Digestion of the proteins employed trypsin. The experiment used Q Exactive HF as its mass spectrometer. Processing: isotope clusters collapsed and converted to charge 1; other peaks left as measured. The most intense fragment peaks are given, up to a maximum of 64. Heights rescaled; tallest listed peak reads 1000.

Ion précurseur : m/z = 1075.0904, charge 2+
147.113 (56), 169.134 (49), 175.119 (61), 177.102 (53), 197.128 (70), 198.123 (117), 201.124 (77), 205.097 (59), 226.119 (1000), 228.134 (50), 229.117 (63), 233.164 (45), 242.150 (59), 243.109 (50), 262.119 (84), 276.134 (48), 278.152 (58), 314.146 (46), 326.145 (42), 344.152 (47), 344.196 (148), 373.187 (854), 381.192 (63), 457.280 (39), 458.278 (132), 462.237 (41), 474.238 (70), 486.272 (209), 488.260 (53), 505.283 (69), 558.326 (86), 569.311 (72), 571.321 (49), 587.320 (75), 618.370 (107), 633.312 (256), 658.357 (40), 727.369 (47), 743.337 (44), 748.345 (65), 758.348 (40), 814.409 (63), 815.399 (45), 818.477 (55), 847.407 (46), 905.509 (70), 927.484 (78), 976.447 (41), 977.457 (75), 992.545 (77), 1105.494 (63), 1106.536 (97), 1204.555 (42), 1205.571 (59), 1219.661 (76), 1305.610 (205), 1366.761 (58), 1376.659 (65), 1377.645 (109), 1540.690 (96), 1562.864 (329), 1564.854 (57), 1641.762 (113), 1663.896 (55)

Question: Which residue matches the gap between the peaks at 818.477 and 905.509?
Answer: Observed difference: 87.032. Matching residue: serine (S). Residue mass: 87.032.

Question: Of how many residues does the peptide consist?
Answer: The peptide is 19 residues long.

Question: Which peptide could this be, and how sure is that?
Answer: PQFITPVFINSSSIIQVMK, 99%

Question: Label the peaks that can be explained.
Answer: [(147.113, "y1"), (278.152, "y2"), (505.283, "y4"), (618.370, "y5"), (818.477, "y7"), (905.509, "y8"), (992.545, "y9"), (1219.661, "y11"), (1366.761, "y12"), (1562.864, "y14"), (1663.896, "y15"), (226.119, "b2"), (373.187, "b3"), (486.272, "b4"), (587.320, "b5"), (488.260, "y4-NH3"), (569.311, "b5-H2O"), (198.123, "a2"), (458.278, "a4"), (169.134, "PV-CO internal"), (197.128, "PV internal"), (201.124, "SI internal"), (228.134, "IN internal"), (242.150, "IQ internal"), (276.134, "QF internal"), (344.196, "PVF internal"), (457.280, "PVFI internal"), (462.237, "FINS internal"), (571.321, "PVFIN internal"), (658.357, "PVFINS internal")]

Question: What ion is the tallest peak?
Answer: Peak m/z 226.119 -> b2: the first 2 residues (PQ), charge 1+.